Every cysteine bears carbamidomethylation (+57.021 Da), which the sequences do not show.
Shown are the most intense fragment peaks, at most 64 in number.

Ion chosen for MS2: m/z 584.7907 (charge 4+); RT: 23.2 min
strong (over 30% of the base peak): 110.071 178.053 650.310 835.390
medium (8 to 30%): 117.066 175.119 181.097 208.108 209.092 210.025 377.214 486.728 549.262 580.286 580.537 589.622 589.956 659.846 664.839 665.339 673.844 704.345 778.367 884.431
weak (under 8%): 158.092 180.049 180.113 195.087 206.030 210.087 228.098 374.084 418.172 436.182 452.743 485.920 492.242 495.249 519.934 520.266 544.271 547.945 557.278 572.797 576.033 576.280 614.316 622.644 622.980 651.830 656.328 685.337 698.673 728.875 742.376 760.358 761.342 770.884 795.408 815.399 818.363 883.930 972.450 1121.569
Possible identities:
#1 QPGSTVHGRLETTHGQTGDTTR	secure
Modified residues: none
Calculated mass: 2335.1265 Da
Share of listed intensity explained: 69%
Backbone bonds with an ion: 14 of 21
Protein's organism: Homo sapiens
Order not fixed by the main ion series: Q1-P2, G8-T13
Peak labels: 110.071: imm. H; 835.390: y8+; 650.310: y6+; 209.092: b2-NH3+; 549.262: y5+; 377.214: y3+; 580.537: parent-NH3++++; 673.844: b13-H2O++; 208.108: b2-H2O+; 175.119: y1+; 589.956: y16+++ isotope; 778.367: y7+; 580.286: parent-H2O++++; 486.728: y9++; 704.345: y20+++; 589.622: y16+++; 884.431: y16++ isotope; 883.930: y16++; 818.363: y8-NH3+; 656.328: y18+++; 972.450: y9+; 815.399: y15++; 622.980: y17+++ isotope; 761.342: y7-NH3+; 492.242: y4+; 520.266: b15+++; 195.087: internal-HG; 158.092: y1-NH3+; 685.337: y19+++; 770.884: b15-H2O++; 742.376: b14-H2O++; 760.358: y7-H2O+; 622.644: y17+++; 572.797: b11-H2O++

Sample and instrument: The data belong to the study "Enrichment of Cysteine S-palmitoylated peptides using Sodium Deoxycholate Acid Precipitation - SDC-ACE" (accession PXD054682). The study covers Acyrthosiphon pisum and Mus musculus. The study introduces SDC-ACE, an enrichment method for S-palmitoylated peptides based on their co-precipitation with sodium deoxycholate under acidic conditions. It is applied to mouse brain, to six mouse tissues compared by TMTpro labelling, and to brains of diabetic db/db mice versus wild type. Sample details: material: tissue membrane protein fraction (pooled TMT mix of six tissues); tmt channels: kidney, heart, brain, liver, brown adipose tissue, white adipose tissue (2 replicates each), tissue mixture; extract: SDC-ACE enriched de-palmitoylated peptides; method: TMTpro labelling, high pH RP fractionation, Orbitrap Exploris 480, HCD; fraction: high pH fraction 02. The proteins were cleaved with trypsin. Dissociation method: HCD.